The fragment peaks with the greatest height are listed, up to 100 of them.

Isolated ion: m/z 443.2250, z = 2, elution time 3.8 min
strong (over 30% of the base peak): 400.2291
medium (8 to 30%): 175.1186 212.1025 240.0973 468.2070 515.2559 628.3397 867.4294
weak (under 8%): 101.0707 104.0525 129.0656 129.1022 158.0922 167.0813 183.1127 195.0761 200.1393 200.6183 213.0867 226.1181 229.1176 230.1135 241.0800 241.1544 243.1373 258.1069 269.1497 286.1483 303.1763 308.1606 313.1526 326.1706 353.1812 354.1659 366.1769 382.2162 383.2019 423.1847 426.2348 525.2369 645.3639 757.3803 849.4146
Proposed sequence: QELDPQR
Certainty: 99%
Formula: C36H60N12O14
Precursor mass error: +0.3 ppm
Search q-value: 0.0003
Residues the ladder does not order: none
Fragment assignments: a1 101.0707, y1-NH3 158.0922, y1 175.1186, int(DP) 213.0867, int(PQ) 226.1181, int(LD) 229.1176, a2 230.1135, b2-H2O 240.0973, b2-NH3 241.0800, b2 258.1069, y2-NH3 286.1483, y2 303.1763, int(LDP) 326.1706, b3-H2O 353.1812, b3-NH3 354.1659, y3-H2O 382.2162, y3-NH3 383.2019, y3 400.2291, b4-H2O 468.2070, y4 515.2559, y5 628.3397, y6 757.3803

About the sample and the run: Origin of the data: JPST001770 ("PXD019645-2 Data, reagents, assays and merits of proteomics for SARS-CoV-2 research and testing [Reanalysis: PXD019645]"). The digest was prepared with trypsin. Note that the instrument was Orbitrap Fusion Lumos.